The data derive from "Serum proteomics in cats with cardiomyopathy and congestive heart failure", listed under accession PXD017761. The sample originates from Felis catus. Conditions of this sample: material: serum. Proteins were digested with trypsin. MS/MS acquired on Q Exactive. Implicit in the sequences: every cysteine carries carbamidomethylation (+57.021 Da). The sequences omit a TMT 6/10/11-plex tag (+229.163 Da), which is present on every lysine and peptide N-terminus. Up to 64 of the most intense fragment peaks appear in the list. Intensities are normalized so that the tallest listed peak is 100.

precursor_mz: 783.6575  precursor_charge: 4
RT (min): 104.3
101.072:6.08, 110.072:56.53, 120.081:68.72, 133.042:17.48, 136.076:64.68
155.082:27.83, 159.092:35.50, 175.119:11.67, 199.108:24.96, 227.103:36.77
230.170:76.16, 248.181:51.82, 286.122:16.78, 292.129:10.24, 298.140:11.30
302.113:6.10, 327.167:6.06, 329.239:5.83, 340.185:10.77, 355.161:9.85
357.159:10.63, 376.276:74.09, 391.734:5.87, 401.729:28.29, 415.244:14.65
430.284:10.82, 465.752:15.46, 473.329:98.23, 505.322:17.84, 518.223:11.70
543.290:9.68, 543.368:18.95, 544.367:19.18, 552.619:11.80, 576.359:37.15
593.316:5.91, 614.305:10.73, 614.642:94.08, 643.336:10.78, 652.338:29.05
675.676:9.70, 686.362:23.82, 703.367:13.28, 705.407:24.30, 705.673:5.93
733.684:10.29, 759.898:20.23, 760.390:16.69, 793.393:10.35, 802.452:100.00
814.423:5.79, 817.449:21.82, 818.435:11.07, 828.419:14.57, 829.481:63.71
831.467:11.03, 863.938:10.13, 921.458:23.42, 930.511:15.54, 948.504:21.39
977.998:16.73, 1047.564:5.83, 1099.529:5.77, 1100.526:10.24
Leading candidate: VTISCTGVGSYVDW(ox)YQQIPGMAPK (probable)
Elemental formula: C135[13C]8H221N31[15N]2O41S2; Calculated mass: 3130.5873 Da; Matched intensity: 36%; Measured neutral mass: 3130.601 Da
Peaks accounted for: y2 473.329, intact tag 230.170, y1 376.276, imm Y 136.076, y6 829.481, imm W 159.092, b7 948.504, y3 544.367, b3 543.368, imm C(cam) 133.042, internal PGM 286.122, y6^2 415.244, b2 430.284, internal PGMA 357.159, imm Q 101.072, b1 329.239, b8 1047.564